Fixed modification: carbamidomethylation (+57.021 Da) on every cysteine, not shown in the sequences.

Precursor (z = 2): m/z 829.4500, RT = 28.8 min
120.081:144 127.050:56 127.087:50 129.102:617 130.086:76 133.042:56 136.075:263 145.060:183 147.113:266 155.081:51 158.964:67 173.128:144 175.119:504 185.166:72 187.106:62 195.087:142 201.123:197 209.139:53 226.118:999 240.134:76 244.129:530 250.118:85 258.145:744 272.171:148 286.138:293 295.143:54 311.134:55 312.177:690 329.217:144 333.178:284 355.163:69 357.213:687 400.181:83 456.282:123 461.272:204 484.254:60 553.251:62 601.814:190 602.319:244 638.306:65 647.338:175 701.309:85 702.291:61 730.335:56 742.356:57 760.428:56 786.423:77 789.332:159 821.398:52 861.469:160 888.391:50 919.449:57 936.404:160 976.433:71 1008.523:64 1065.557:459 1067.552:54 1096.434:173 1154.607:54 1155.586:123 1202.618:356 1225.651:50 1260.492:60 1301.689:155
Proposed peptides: {"(carb)-TVIVHGFTLGEKGEK": "high, 99%"}
Modifications: carbamylation on the N-terminus
Calculated monoisotopic mass: 1656.8835 Da
Precursor mass error: +1.2 ppm
Intensity explained: 59%
Protein: Isoleucine--tRNA ligase, mitochondrial (IARS2, Q9NSE4)
Protein positions: 650-664
Protein's organism: Homo sapiens
Precursor neutral mass: 1656.885 Da
Order not fixed by the main ion series: G6-F7, G10-E11, G13-E14
Fragment annotation: [(147.113, "y1"), (333.178, "y3"), (461.272, "y4"), (647.338, "y6"), (760.428, "y7"), (861.469, "y8"), (1065.557, "y10"), (1202.618, "y11"), (601.814, "y11^2+"), (1301.689, "y12"), (145.060, "b1"), (244.129, "b2"), (357.213, "b3"), (456.282, "b4"), (129.102, "y1-H2O"), (130.086, "y1-NH3"), (258.145, "y2-H2O"), (226.118, "b2-H2O"), (329.217, "a3"), (195.087, "internal HG"), (120.081, "F immonium"), (602.319, "y11^2+ 13C")]

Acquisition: Organism(s): Homo sapiens. Sample conditions: material: lung tissue; clinical group: lung squamous cell carcinoma tumor; method: label-free LC-MS/MS, Q Exactive, basic reversed-phase fractionation; fraction: bRPLC fraction 12. enzyme=trypsin. Fragmentation technique: HCD.